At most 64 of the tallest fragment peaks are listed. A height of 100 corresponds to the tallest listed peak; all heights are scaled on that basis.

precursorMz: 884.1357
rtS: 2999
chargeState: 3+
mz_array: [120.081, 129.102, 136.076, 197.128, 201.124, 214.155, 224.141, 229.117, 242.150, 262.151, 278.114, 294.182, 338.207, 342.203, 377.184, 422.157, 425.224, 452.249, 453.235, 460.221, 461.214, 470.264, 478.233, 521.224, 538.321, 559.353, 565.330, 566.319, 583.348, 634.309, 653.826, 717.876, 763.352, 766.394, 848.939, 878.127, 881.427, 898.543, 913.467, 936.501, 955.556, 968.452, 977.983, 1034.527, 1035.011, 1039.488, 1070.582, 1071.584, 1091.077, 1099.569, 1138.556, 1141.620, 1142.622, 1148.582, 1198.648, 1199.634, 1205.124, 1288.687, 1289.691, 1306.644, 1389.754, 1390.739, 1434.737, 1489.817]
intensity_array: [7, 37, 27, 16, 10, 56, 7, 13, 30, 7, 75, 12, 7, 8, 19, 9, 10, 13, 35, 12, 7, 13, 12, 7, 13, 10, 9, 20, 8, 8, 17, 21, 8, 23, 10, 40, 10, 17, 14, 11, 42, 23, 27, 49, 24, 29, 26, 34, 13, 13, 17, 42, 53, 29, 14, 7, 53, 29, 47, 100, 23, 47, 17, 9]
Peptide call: QIIDILEEYVKPAVASDGGNIMFK 99%
Molecular formula: C120H192N28O37S | Monoisotopic mass: 2649.3724 Da | Explained intensity: 60% | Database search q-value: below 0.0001 | From protein: Nitrogen-fixing NifU domain-containing protein (Celly_1898, F0RCM4) | Measured neutral mass: 2649.385 Da
Fragment annotation:
* 120.081 = F immonium
* 129.102 = y1-H2O
* 136.076 = Y immonium
* 201.124 = internal ID-CO
* 214.155 = a2
* 224.141 = b2-H2O
* 229.117 = internal ID
* 242.150 = b2
* 294.182 = y2
* 338.207 = b3-NH3
* 342.203 = internal IID
* 422.157 = internal EEY
* 425.224 = y3
* 452.249 = b4-H2O
* 453.235 = b4-NH3
* 470.264 = b4
* 521.224 = internal EEYV
* 565.330 = b5-H2O
* 566.319 = b5-NH3
* 583.348 = b5
* 653.826 = y13++
* 717.876 = y14++
* 766.394 = y7
* 848.939 = y16++
* 878.127 = prec-H2O+++
* 881.427 = y8
* 913.467 = y17++
* 936.501 = b8-H2O
* 968.452 = y9
* 977.983 = y18++
* 1034.527 = y19++
* 1039.488 = y10
* 1091.077 = y20++
* 1099.569 = b9-H2O
* 1138.556 = y11
* 1148.582 = y21++
* 1198.648 = b10-H2O
* 1199.634 = b10-NH3
* 1205.124 = y22++
* 1306.644 = y13
* 1434.737 = y14
Another precursor seems to contribute: YNVTFADGPLEALLSR (2+, m/z 883.46): y2 262.151, b2 278.114, b3 377.184, b4 478.233, y5 559.353, y8 898.543, y9 955.556, y10 1070.582, y11 1141.620, y12 1288.687

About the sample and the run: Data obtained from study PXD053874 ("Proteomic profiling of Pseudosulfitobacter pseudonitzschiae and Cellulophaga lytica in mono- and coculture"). Organisms in this study: Cellulophaga lytica and Pseudosulfitobacter pseudonitzschiae. Sample details: material: cells from agar colonies; medium: RMAR agar (1.2% agar). Proteins were cut into peptides with trypsin. Mass spectrometer Orbitrap Exploris 480, fragmentation HCD.